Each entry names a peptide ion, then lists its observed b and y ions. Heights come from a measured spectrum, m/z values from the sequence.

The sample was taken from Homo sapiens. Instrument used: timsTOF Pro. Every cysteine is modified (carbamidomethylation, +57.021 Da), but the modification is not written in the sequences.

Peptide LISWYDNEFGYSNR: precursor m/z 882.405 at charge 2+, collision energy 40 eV
227.1754 = 276 "b2+";
289.1619 = 148 "y2+";
314.2074 = 370 "b3+";
376.1939 = 840 "y3+";
500.2867 = 236 "b4+";
539.2573 = 313 "y4+";
596.2787 = 788 "y5+";
663.3501 = 211 "b5+";
743.3471 = 999 "y6+";
778.3770 = 157 "b6+";
872.3897 = 261 "y7+";
892.4199 = 102 "b7+";
986.4326 = 265 "y8+";
1021.4625 = 173 "b8+";
1101.4596 = 316 "y9+";
1168.5310 = 73 "b9+";
1225.5524 = 23 "b10+";
1264.5229 = 520 "y10+";
1388.6157 = 48 "b11+";
1450.6022 = 46 "y11+";
1537.6343 = 25 "y12+";
1589.6907 = 50 "b13+"

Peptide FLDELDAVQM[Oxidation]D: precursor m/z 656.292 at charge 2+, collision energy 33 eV
261.1598 = 495 "b2+";
281.0802 = 553 "y2+";
376.1867 = 999 "b3+";
409.1388 = 407 "y3+";
505.2293 = 970 "b4+";
508.2072 = 378 "y4+";
618.3134 = 621 "b5+";
733.3403 = 97 "b6+";
804.3774 = 97 "b7+";
903.4458 = 310 "b8+";
936.3979 = 398 "y8+"

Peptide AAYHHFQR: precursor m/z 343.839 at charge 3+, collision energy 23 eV
294.1561 = 242 "y4++";
303.1775 = 161 "y2+";
362.6855 = 363 "y5++";
443.2037 = 196 "b4+";
450.2459 = 599 "y3+";
479.7357 = 181 "y7++";
587.3049 = 999 "y4+";
724.3638 = 250 "y5+";
887.4271 = 75 "y6+"

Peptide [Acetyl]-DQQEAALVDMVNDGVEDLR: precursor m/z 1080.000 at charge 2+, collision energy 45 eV
288.2030 = 248 "y2+";
403.2299 = 464 "y3+";
414.1619 = 432 "b3+";
532.2725 = 286 "y4+";
543.2045 = 270 "b4+";
614.2416 = 697 "b5+";
631.3409 = 59 "y5+";
685.2787 = 751 "b6+";
688.3624 = 292 "y6+";
798.3629 = 999 "b7+";
803.3893 = 146 "y7+";
897.4312 = 140 "b8+";
917.4323 = 65 "y8+";
1012.4582 = 70 "b9+";
1016.5007 = 432 "y9+";
1143.4987 = 70 "b10+";
1147.5413 = 140 "y10+";
1262.5681 = 205 "y11+";
1361.6366 = 443 "y12+";
1474.7206 = 189 "y13+";
1545.7577 = 313 "y14+";
1616.7948 = 119 "y15+"

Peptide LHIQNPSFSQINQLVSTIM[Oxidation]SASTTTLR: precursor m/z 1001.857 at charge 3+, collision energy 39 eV
288.2030 = 574 "y2+";
364.2343 = 492 "b3+";
389.2507 = 186 "y3+";
490.2984 = 507 "y4+";
492.2450 = 455 "y9++";
492.2929 = 336 "b4+";
512.7642 = 440 "b9++";
548.7870 = 224 "y10++";
576.7935 = 470 "b10++";
591.3461 = 470 "y5+";
599.3108 = 440 "y11++";
606.3358 = 432 "b5+";
633.3355 = 395 "b11++";
642.8268 = 485 "y12++";
678.3781 = 395 "y6+";
690.3569 = 559 "b12++";
692.3610 = 365 "y13++";
703.3886 = 455 "b6+";
748.9031 = 447 "y14++";
749.4152 = 679 "y7+";
754.3862 = 962 "b13++";
790.4206 = 455 "b7+";
810.9283 = 999 "b14++";
812.9324 = 723 "y15++";
836.4472 = 380 "y8+";
860.4625 = 567 "b15++";
869.9538 = 529 "y16++";
903.9785 = 380 "b16++";
937.4890 = 552 "b8+";
954.5023 = 231 "b17++";
983.4826 = 477 "y9+";
990.5251 = 827 "y18++";
1011.0444 = 268 "b18++";
1024.5210 = 239 "b9+";
1034.0411 = 858 "y19++";
1084.5620 = 201 "b19++";
1096.5667 = 261 "y10+";
1128.0781 = 186 "b20++";
1152.5796 = 268 "b10+";
1197.6144 = 581 "y11+";
1199.6178 = 320 "y22++";
1207.1127 = 298 "b22++";
1256.6393 = 343 "y23++";
1257.6365 = 485 "b23++";
1265.6637 = 567 "b11+";
1284.6464 = 455 "y12+";
1320.6685 = 82 "y24++";
1383.7148 = 350 "y13+";
1415.2262 = 425 "b26++";
1496.7988 = 75 "y14+";
1507.7653 = 97 "b13+";
1620.8492 = 253 "b14+"

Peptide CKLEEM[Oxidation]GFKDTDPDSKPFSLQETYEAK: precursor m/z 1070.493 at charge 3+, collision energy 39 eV
347.1925 = 64 "y3+";
656.8246 = 104 "y11++";
735.8156 = 160 "b12++";
764.3881 = 17 "y13++";
807.3375 = 84 "b6+";
841.8555 = 161 "b14++";
870.4280 = 111 "y15++";
949.4189 = 103 "b16++";
978.4653 = 66 "y17++";
1071.4795 = 999 "b18++";
1254.5493 = 59 "b10+";
1312.6420 = 79 "y11+";
1461.1735 = 52 "y25++";
1470.6239 = 17 "b12+"

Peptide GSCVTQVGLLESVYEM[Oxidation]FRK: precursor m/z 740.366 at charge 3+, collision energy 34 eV
305.0914 = 455 "b3+";
404.1598 = 186 "b4+";
494.7497 = 574 "y7++";
597.3177 = 604 "y4+";
659.3290 = 597 "y10++";
715.8710 = 790 "y11++";
726.3604 = 283 "y5+";
732.3345 = 89 "b7+";
744.3818 = 395 "y12++";
793.9160 = 999 "y13++";
857.9453 = 663 "y14++";
889.4236 = 358 "y6+";
902.4400 = 529 "b9+";
908.4691 = 887 "y15++";
958.0033 = 723 "y16++";
988.4921 = 171 "y7+";
1038.0187 = 343 "y17++";
1075.5240 = 320 "y8+";
1204.5667 = 306 "y9+";
1487.7562 = 112 "y12+";
1586.8247 = 313 "y13+"

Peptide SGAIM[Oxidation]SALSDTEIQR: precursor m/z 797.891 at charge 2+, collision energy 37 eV
216.0979 = 294 "b3+";
303.1775 = 560 "y2+";
329.1819 = 527 "b4+";
416.2616 = 372 "y3+";
476.2173 = 572 "b5+";
545.3042 = 666 "y4+";
563.2494 = 350 "b6+";
634.2865 = 450 "b7+";
646.3519 = 328 "y5+";
747.3705 = 461 "b8+";
761.3788 = 233 "y6+";
834.4026 = 216 "b9+";
848.4108 = 716 "y7+";
949.4295 = 244 "b10+";
961.4949 = 999 "y8+";
1032.5320 = 383 "y9+";
1050.4772 = 61 "b11+";
1119.5641 = 649 "y10+";
1179.5198 = 128 "b12+";
1266.5995 = 300 "y11+"

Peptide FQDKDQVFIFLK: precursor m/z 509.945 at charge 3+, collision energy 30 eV
260.1969 = 670 "y2+";
276.1343 = 451 "b2+";
391.1612 = 206 "b3+";
407.2653 = 580 "y3+";
431.2087 = 438 "b7++";
504.7429 = 432 "b8++";
520.3494 = 342 "y4+";
569.3370 = 625 "y9++";
626.8505 = 387 "y10++";
634.2831 = 425 "b5+";
667.4178 = 999 "y5+";
690.8797 = 483 "y11++";
691.3611 = 71 "b11++";
762.3417 = 561 "b6+";
766.4861 = 303 "y6+";
861.4101 = 297 "b7+";
894.5447 = 148 "y7+";
1008.4785 = 245 "b8+";
1009.5717 = 219 "y8+";
1121.5626 = 142 "b9+"

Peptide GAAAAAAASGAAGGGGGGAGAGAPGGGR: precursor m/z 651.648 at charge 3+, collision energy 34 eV
271.1401 = 680 "b4+";
413.2143 = 714 "b6+";
443.2361 = 999 "y5+";
514.2732 = 670 "y6+";
555.2885 = 505 "b8+";
571.2947 = 812 "y7+";
642.3318 = 406 "y8+";
699.3420 = 241 "b10+";
699.3533 = 516 "y9+";
806.3828 = 801 "y23++";
827.4119 = 395 "y11+";
841.4163 = 274 "b12+"

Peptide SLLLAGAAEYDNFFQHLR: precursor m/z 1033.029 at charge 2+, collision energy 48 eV
201.1234 = 828 "b2+";
288.2030 = 999 "y2+";
314.2074 = 999 "b3+";
425.2619 = 131 "y3+";
427.2915 = 749 "b4+";
498.3286 = 631 "b5+";
553.3205 = 710 "y4+";
555.3501 = 736 "b6+";
626.3872 = 263 "b7+";
697.4243 = 762 "b8+";
700.3889 = 657 "y5+";
826.4669 = 749 "b9+";
847.4573 = 276 "y6+";
961.5002 = 670 "y7+";
989.5302 = 381 "b10+";
1076.5272 = 868 "y8+";
1218.6001 = 171 "b12+";
1239.5906 = 828 "y9+";
1368.6332 = 131 "y10+";
1439.6703 = 473 "y11+";
1510.7074 = 158 "y12+";
1567.7288 = 657 "y13+"

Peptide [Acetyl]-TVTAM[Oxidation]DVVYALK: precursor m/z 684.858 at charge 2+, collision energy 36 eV
243.1339 = 411 "b2+";
260.1969 = 328 "y2+";
331.2340 = 354 "y3+";
344.1816 = 349 "b3+";
415.2187 = 385 "b4+";
494.2973 = 999 "y4+";
593.3657 = 473 "y5+";
677.2811 = 291 "b6+";
692.4341 = 385 "y6+";
776.3495 = 151 "b7+";
807.4611 = 255 "y7+";
875.4179 = 297 "b8+";
954.4965 = 635 "y8+";
1025.5336 = 515 "y9+";
1126.5813 = 619 "y10+"

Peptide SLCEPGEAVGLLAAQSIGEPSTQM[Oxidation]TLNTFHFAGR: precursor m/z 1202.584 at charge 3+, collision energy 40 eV
303.1775 = 999 "y3+";
361.1540 = 887 "b3+";
450.2459 = 137 "y4+";
490.1966 = 724 "b4+";
531.7776 = 762 "y9++";
582.3015 = 974 "y10++";
587.2494 = 712 "b5+";
587.3049 = 325 "y5+";
644.2708 = 250 "b6+";
719.8484 = 575 "y12++";
773.3134 = 462 "b7+";
844.3505 = 674 "b8+";
926.9360 = 937 "y16++";
943.4189 = 462 "b9+";
955.4467 = 699 "y17++";
1055.5048 = 649 "y19++";
1113.5245 = 649 "b11+";
1190.5712 = 887 "y22++";
1247.1132 = 687 "y23++";
1303.6553 = 961 "y24++";
1332.1659 = 575 "y25++";
1368.6827 = 599 "b14+";
1381.7002 = 387 "y26++";
1417.2188 = 487 "y27++";
1558.7771 = 487 "y30++"